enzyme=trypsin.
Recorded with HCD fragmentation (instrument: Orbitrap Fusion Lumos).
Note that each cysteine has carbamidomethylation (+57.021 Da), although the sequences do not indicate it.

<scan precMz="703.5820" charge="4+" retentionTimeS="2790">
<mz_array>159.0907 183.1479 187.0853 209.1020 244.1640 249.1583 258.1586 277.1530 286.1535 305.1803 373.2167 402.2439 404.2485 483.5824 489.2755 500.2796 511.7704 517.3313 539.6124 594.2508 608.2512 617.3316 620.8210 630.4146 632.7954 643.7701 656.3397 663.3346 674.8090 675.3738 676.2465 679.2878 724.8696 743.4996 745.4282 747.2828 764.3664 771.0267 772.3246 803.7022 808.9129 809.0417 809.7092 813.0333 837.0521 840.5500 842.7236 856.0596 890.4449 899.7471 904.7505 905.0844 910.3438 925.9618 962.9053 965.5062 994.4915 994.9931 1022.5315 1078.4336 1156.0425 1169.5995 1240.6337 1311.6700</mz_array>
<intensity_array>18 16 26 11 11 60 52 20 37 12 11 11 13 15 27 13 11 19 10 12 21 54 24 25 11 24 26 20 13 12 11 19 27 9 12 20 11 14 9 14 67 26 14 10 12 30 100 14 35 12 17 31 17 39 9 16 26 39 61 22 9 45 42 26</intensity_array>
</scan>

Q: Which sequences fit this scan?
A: VWTNCYHAYPAHAAFGGYKQSGIGR
Assignment confidence: 0.99

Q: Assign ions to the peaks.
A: W immonium 159.09, internal-HA 209.10, a2 258.16, b2 286.15, y7++ 373.22, y4 402.24, y14+++ 483.58, y5 489.28, y10++ 511.77, y16+++ 539.61, y6 617.33, y12++ 620.82, y13++ 656.34, y19+++ 663.33, y14++ 724.87, y7 745.43, y21+++ 771.03, y16++ 808.91, y22+++ 809.04, y23+++ 842.72, y17++ 890.44, y24+++ 904.75, y24+++ iso1 905.08, y18++ 925.96, y9 965.51, y19++ 994.49, y19++ iso1 994.99, y10 1022.53, y21++ 1156.04, y11 1169.60, y12 1240.63, y13 1311.67

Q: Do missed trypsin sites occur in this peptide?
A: 1, C-terminal to K19.

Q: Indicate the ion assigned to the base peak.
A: mz=842.7236; ion=y23+++; description=the last 23 residues (TNCYHAYPAHAAFGGYKQSGIGR), charge 3+

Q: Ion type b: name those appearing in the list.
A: b2.